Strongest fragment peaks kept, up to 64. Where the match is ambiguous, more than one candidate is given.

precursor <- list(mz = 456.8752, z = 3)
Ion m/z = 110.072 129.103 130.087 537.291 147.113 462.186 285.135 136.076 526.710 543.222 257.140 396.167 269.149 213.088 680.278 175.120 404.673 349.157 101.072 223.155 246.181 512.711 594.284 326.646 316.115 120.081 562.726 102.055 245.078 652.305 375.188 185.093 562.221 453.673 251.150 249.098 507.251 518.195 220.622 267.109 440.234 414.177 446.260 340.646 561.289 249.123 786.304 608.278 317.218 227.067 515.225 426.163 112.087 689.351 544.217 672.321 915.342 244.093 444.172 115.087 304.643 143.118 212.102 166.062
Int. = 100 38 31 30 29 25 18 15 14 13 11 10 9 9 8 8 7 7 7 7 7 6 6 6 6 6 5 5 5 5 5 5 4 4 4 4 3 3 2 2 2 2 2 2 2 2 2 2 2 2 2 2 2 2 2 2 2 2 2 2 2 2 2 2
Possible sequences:
  HFEEHQDEAVK	0.99
Theoretical neutral mass: 1367.6106 Da; Mass error: -5.0 ppm; Intensity explained: 72%; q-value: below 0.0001; Organism: Neurospora crassa; Measured neutral mass: 1367.604 Da; Order not shown by the fragments: H1-F2
Identified fragments:
m/z 101.072: Imm-Q
m/z 102.055: Imm-E
m/z 110.072: Imm-H
m/z 120.081: Imm-F
m/z 129.103: y(1)-H2O
m/z 130.087: y(1)-NH3
m/z 147.113: y(1)
m/z 227.067: DE-H2O internal
m/z 244.093: QD internal
m/z 245.078: DE internal
m/z 246.181: y(2)
m/z 249.098: EH-H2O internal
m/z 257.140: a(2)
m/z 267.109: EH internal
m/z 285.135: b(2)
m/z 316.115: DEA internal
m/z 317.218: y(3)
m/z 340.646: b(5)^2+
m/z 396.167: b(3)-H2O
m/z 404.673: b(6)^2+
m/z 414.177: b(3)
m/z 444.172: QDEA internal
m/z 446.260: y(4)
m/z 453.673: b(7)-NH3^2+
m/z 462.186: b(7)^2+
m/z 515.225: a(4)
m/z 518.195: b(8)-NH3^2+
m/z 526.710: b(8)^2+
m/z 543.222: b(4)
m/z 561.289: y(5)
m/z 562.221: b(9)^2+
m/z 562.726: b(9)^2+ iso1
m/z 672.321: y(6)-NH3
m/z 680.278: b(5)
m/z 689.351: y(6)

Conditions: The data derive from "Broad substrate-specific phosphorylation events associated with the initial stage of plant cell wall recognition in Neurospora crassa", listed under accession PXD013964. The origin of the sample is Neurospora crassa. Cleaved with trypsin. The instrument was Q Exactive.